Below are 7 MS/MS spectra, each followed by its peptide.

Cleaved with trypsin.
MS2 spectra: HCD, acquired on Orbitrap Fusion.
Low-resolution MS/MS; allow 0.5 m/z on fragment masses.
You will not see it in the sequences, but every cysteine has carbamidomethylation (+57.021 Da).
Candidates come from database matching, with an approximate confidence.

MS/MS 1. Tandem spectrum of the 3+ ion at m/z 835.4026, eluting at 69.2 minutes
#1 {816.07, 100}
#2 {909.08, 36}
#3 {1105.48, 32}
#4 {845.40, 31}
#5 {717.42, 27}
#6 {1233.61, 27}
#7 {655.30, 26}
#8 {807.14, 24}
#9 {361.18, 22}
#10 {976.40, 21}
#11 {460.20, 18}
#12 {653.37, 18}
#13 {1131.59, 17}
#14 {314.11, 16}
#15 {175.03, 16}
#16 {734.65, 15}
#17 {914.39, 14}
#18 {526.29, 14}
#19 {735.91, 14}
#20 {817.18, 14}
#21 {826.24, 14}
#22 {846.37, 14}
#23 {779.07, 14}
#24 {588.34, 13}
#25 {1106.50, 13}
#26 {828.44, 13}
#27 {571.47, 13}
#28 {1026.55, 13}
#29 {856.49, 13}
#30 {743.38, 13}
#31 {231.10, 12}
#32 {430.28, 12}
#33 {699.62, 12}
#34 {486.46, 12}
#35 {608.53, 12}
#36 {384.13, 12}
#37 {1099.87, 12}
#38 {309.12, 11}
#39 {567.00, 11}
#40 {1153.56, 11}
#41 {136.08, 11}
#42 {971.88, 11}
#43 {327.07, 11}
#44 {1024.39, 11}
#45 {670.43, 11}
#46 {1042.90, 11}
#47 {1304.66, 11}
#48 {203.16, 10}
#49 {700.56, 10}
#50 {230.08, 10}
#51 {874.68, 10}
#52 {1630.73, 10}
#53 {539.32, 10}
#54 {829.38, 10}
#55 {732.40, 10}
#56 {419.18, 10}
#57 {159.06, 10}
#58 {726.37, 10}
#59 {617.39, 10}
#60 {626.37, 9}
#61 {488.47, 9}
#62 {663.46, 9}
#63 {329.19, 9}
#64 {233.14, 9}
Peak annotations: y1 +R (175.03), y3 +AD (361.18), y4 +V (460.20), y5 +Q (588.34), y6 +E (717.42), y7 +Q (845.40), y8 +M (976.40), y9 +E (1105.48), y10 +Q (1233.61), y11 +A (1304.66), y15 (1630.73), y15++ (816.07), y16++ +W (909.08), b2 +VM (231.10), b3-H2O (314.11), b7-H2O (670.43), b8-H2O (856.49), a2 (203.16), b6 or y10++ (617.39), imm. W (159.06), y7 iso1 (846.37), y9 iso1 (1106.50)
Peptide call: VMTITAAWPGATAQEMQEQVADR
Posterior probability: 99%
Modifications: none
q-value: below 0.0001
Stretches of unproven order: V1-M2, T3-A7, P9-T12, A21-D22

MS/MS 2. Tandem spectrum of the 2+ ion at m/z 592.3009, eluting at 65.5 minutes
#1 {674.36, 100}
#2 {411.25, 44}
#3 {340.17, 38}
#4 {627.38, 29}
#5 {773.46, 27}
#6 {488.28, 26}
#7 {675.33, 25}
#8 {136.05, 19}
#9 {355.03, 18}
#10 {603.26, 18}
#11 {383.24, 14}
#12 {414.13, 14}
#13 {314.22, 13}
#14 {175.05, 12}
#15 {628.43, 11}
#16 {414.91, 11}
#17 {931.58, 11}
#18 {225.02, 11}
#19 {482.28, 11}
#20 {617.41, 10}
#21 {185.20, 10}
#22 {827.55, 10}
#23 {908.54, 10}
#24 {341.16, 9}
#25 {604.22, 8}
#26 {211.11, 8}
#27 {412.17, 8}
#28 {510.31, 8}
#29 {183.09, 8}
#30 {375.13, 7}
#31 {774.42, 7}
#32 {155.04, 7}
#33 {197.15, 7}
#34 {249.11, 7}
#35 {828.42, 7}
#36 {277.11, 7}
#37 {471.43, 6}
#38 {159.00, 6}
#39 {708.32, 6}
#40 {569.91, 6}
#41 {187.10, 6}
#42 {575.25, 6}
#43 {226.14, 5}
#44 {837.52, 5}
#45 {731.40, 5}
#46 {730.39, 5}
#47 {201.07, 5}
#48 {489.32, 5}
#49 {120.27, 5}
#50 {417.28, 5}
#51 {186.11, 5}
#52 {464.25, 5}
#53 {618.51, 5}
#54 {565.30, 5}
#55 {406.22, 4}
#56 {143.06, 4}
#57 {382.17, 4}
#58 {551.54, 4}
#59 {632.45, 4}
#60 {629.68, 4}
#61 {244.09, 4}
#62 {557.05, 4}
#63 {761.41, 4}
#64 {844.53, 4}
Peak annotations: y1 +R (175.05), y3 +AE (375.13), y4 +L (488.28), y5 +D (603.26), y6 +A (674.36), y7 +V (773.46), y8 +A (844.53), b2 +[Gln->pyro-Glu]-QL (225.02), b3 +D (340.17), b4 +A (411.25), b5 +V (510.31), a2 (197.15), a4 (383.24), a5 (482.28), b4 iso1 (412.17), y4 iso1 (489.32), y5 iso1 (604.22), y6 iso1 (675.33), y7 iso1 (774.42)
Peptide call: [Gln->pyro-Glu]-QLDAVADLAER
Posterior probability: 99%
Modifications: cyclisation to pyroglutamate on the N-terminus
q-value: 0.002
Stretches of unproven order: Q1-L2, A9-E10

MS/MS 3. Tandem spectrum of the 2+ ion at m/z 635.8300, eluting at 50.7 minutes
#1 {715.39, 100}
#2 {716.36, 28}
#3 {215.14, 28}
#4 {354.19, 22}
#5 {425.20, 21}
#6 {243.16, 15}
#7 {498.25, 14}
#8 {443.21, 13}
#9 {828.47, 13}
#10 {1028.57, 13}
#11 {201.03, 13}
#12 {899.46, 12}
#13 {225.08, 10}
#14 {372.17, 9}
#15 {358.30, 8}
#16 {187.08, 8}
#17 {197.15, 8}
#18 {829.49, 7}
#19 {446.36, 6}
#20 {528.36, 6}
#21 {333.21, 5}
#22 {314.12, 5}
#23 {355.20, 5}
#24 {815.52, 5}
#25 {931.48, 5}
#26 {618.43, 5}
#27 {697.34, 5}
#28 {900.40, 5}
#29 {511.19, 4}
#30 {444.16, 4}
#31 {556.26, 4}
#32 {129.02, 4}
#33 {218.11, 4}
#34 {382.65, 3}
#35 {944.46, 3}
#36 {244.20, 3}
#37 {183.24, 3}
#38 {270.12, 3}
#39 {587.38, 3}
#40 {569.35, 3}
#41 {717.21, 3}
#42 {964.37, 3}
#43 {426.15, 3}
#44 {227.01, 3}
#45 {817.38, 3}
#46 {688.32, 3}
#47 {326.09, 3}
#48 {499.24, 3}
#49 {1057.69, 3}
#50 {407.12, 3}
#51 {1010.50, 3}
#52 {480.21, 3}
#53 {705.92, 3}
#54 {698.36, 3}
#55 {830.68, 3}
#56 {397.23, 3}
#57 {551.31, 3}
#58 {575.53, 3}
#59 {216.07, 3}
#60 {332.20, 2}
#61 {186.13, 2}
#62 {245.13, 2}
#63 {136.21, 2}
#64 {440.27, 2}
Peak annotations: y2 +AK (218.11), y3 +D (333.21), y4 +I (446.36), y6 +GD (618.43), y7 +P (715.39), y7++ (358.30), y8 +L (828.47), y9 +A (899.46), y10 +E (1028.57), b2 +EL (243.16), b3 +E (372.17), b4 +A (443.21), b5 +L (556.26), y7-H2O (697.34), y10-H2O (1010.50), b2-H2O (225.08), b3-H2O (354.19), b4-H2O (425.20), a2 (215.14), a5 (528.36), b4-H2O iso1 (426.15), b4 iso1 (444.16), y7 iso1 (716.36), y8 iso1 (829.49), y9 iso1 (900.40)
Peptide call: ELEALPGDIDAK
Posterior probability: 99%
Modifications: none
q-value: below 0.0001
Stretches of unproven order: E1-L2, G7-D8, A11-K12

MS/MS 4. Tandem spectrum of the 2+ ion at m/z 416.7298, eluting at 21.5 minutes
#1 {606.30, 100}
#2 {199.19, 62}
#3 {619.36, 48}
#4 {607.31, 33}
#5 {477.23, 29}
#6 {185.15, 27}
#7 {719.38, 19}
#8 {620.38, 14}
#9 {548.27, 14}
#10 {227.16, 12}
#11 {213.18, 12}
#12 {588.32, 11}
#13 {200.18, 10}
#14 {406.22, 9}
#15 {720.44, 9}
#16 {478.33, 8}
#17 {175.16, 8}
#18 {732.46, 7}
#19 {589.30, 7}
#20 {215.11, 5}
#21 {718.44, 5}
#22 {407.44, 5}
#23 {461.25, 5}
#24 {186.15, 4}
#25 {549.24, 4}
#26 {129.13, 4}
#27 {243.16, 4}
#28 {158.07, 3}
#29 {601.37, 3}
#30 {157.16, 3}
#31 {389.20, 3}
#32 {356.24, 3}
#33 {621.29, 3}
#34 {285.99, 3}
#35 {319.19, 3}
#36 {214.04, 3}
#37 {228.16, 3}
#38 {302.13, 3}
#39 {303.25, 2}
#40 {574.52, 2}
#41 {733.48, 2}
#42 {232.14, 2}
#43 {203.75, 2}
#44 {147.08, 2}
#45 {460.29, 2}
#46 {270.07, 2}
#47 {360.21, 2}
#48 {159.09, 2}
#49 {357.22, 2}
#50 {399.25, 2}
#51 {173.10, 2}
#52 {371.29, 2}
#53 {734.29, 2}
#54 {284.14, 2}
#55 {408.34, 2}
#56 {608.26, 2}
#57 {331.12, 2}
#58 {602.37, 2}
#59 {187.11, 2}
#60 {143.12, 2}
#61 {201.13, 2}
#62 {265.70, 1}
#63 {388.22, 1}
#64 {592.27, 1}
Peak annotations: y1 +R (175.16), y2 +G (232.14), y3 +S (319.19), y4 +S (406.22), y4++ (203.75), y5 +A (477.23), y6 +E (606.30), y7 +I (719.38), b2 +II (227.16), b3 +E (356.24), b6 +ASS (601.37), y1-H2O (157.16), y1-NH3 (158.07), y2-NH3 (215.11), y3-NH3 (302.13), y4-NH3 (389.20), y5-NH3 (460.29), y6-H2O (588.32), a2 (199.19), y5 iso1 (478.33), b6 iso1 (602.37), y6 iso1 (607.31), y7 iso1 (720.44)
Peptide call: IIEASSGR
Posterior probability: 99%
Modifications: none
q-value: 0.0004
Stretches of unproven order: none

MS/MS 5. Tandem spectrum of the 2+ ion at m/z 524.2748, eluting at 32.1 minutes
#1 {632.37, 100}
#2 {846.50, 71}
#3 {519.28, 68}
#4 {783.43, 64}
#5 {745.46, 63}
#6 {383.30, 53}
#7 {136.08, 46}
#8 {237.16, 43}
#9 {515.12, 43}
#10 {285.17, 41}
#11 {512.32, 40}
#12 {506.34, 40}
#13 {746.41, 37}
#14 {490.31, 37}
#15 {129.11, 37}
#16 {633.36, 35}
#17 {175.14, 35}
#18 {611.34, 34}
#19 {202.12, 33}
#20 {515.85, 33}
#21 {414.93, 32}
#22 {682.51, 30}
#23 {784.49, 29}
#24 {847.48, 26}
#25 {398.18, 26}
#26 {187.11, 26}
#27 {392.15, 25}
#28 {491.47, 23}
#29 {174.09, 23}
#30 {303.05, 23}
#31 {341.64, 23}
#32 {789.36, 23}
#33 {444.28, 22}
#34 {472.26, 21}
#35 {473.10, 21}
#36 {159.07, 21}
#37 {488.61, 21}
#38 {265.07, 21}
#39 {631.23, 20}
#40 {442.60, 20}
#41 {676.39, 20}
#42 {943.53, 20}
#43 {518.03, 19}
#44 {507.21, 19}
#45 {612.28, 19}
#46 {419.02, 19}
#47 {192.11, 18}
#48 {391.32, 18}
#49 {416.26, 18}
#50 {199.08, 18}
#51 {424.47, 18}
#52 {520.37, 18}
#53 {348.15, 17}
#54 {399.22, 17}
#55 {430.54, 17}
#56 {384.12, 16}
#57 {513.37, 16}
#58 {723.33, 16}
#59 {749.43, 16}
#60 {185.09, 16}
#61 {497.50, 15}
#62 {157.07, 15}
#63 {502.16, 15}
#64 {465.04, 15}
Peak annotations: y1 +R (175.14), y3 +TD (391.32), y4 +Q (519.28), y5 +I (632.37), y6 +L (745.46), y7 +T (846.50), b2 +NS (202.12), b3 +T (303.05), b4 +L (416.26), y1-H2O (157.07), b2-NH3 (185.09), b3-H2O (285.17), b4-H2O (398.18), b5-NH3 (512.32), a2 (174.09), prec-H2O++ (515.12), b5-NH3 iso1 (513.37), y4 iso1 (520.37), y5 iso1 (633.36), y6 iso1 (746.41), y7 iso1 (847.48)
Peptide call: NSTLIQTDR
Posterior probability: 99%
Modifications: none
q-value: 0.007
Stretches of unproven order: N1-S2, T7-D8

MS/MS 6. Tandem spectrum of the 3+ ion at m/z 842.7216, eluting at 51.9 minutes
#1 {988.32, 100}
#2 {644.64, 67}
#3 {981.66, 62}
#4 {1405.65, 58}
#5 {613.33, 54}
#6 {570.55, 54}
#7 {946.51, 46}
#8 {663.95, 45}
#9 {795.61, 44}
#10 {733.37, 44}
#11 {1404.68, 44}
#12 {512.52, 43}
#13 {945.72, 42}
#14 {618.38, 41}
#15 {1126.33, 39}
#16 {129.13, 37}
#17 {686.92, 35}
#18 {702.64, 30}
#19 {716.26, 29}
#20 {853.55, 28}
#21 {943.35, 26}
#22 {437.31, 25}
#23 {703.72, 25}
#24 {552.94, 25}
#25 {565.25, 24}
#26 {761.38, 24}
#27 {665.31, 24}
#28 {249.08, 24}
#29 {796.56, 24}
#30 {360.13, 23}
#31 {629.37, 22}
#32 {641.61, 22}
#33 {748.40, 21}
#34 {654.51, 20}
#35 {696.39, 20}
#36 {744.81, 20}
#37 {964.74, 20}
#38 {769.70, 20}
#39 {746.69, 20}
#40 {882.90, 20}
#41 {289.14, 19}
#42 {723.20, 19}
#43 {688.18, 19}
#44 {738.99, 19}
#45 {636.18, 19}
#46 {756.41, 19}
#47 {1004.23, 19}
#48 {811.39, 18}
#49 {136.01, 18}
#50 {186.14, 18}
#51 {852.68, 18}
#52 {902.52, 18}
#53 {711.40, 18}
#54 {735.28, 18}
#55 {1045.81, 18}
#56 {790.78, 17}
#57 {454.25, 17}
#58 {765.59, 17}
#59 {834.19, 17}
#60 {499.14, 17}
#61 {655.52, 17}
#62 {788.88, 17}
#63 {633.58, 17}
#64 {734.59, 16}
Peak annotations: y6 (761.38), y11++ (654.51), y12 +P (1404.68), y14++ +GK (795.61), y16++ +VD (902.52), y17++ +S (945.72), y18++ +A (981.66), y19++ +Q (1045.81), b3 +FEC (437.31), b4 +Q (565.25), b5 +A (636.18), b6 +S (723.20), a2 (249.08)
Peptide call: FECQASVDGKPVCSAEIICAER
Posterior probability: 90%
Modifications: only the fixed ones
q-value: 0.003
Stretches of unproven order: F1-C3, V7-D8, G9-K10, V12-E16, I17-R22

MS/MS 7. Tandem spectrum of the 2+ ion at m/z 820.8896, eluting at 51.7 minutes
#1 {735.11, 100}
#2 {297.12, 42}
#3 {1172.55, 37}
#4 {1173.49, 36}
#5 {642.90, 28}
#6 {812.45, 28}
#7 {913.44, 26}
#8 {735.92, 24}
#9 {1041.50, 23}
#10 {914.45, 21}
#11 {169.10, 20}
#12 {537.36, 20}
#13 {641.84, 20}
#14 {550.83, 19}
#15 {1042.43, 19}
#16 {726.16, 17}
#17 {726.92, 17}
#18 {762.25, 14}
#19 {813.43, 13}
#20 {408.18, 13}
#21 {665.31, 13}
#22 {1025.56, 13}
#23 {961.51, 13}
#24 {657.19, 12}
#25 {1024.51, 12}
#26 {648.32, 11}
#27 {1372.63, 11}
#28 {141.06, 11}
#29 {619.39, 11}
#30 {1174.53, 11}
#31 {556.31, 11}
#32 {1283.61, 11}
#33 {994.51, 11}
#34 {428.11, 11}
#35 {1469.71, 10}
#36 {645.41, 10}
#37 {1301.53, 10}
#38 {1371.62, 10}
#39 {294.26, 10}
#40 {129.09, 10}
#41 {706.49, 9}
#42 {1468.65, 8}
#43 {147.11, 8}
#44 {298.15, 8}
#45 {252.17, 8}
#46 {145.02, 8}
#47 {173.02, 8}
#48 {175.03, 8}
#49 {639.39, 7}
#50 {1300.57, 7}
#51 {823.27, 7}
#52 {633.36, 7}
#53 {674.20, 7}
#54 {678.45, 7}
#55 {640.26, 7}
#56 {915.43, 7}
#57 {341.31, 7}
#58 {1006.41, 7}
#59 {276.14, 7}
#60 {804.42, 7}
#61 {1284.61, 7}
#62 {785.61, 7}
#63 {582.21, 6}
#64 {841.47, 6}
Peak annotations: y1 +K (147.11), y2 +F (294.26), y3 +N (408.18), y4 +E (537.36), y5 +Q (665.31), y6 +F (812.45), y7 +T (913.44), y8 +Q (1041.50), y9 +M (1172.55), y10 +Q (1300.57), y11 +A (1371.62), y12 +P (1468.65), y12++ (735.11), y13++ +T (785.61), b2 +AT (173.02), b4 +PA (341.31), y1-H2O (129.09), y2-H2O (276.14), y5-NH3 (648.32), y8-NH3 (1024.51), y10-NH3 (1283.61), y10-H2O++ (641.84), b3-H2O (252.17), b6-H2O (582.21), a2 (145.02), y6 iso1 (813.43), y8 iso1 (1042.43), y10-NH3 iso1 (1284.61)
Peptide call: ATPAQMQTFQENFK
Posterior probability: 99%
Modifications: none
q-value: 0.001
Stretches of unproven order: none